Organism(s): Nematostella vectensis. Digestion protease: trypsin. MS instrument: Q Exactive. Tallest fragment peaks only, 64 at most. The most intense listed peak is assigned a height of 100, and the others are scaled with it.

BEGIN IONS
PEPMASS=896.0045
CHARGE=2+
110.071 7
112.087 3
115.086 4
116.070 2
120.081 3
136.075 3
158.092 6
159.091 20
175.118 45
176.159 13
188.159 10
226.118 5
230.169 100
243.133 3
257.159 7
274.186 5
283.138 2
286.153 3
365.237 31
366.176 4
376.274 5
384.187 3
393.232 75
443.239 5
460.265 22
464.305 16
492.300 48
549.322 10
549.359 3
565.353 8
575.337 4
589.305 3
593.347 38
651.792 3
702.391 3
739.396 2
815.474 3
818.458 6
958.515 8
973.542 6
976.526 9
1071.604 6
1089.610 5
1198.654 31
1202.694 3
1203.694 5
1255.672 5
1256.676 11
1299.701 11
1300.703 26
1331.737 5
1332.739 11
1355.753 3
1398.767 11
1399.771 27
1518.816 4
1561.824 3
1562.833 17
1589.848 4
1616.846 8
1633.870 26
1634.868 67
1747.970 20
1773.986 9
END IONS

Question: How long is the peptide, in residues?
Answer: 13 residues in total.

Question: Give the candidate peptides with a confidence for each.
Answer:
1. (tmt)-YVTPQGTLLEWVR 0.99

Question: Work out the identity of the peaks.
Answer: 112.087 [imm. R-NH3] | 136.075 [imm. Y] | 158.092 [y1-NH3] | 159.091 [imm. W] | 175.118 [y1] | 226.118 [internal-PQ] | 230.169 [whole tag] | 243.133 [internal-LE] | 257.159 [y2-NH3] | 274.186 [y2] | 283.138 [internal-PQG] | 286.153 [internal-WV] | 365.237 [a1] | 384.187 [internal-TPQG] | 393.232 [b1] | 443.239 [y3-NH3] | 460.265 [y3] | 464.305 [a2] | 492.300 [b2] | 565.353 [a3] | 575.337 [b3-H2O] | 589.305 [y4] | 593.347 [b3] | 702.391 [y5] | 815.474 [y6] | 818.458 [b5] | 958.515 [b7-H2O] | 973.542 [y8] | 976.526 [b7] | 1071.604 [b8-H2O] | 1089.610 [b8] | 1198.654 [y10] | 1202.694 [b9] | 1203.694 [b9 iso1] | 1299.701 [y11] | 1331.737 [b10] | 1398.767 [y12]

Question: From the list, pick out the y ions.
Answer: y1, y2, y3, y4, y5, y6, y8, y10, y11 and y12.

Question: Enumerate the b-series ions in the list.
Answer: b1, b2, b3, b5, b7, b8, b9 and b10.